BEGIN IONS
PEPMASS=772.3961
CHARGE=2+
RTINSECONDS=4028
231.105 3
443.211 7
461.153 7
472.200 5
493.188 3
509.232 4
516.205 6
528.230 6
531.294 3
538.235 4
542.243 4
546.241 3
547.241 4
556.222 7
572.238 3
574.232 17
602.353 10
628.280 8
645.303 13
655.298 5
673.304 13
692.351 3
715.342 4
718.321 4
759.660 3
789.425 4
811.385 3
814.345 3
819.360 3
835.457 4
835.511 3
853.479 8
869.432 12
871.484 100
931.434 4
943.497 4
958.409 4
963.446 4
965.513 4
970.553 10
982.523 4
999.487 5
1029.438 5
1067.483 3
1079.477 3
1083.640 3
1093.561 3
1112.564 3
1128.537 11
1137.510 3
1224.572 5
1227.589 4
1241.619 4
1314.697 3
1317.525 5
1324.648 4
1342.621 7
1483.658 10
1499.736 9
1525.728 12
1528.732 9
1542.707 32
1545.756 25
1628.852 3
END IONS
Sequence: TEDDLVPTAPSLGTK
Certainty: strong
Runners-up: none close
Elemental formula: C66H110N16O26; Precursor mass error: -0.0 ppm; Explained intensity: 38%; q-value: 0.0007; Precursor neutral mass: 1542.778 Da; Stretches of unproven order: T1-D4, P7-A9, P10-K15
Annotation: {"871.48": "y9", "574.23": "b5", "673.30": "b6", "602.35": "y6", "970.55": "y10", "853.48": "y9-18", "556.22": "b5-18", "461.15": "b4", "443.21": "DDLV internal", "655.30": "b6-18", "1083.64": "y11", "546.24": "a5"}

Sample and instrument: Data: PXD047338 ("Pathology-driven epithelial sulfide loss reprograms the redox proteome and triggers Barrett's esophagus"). The sample was sourced from Homo sapiens. Experimental condition: material: esophageal biopsy. Cleavage enzyme: trypsin. For these measurements the instrument was timsTOF Pro 2.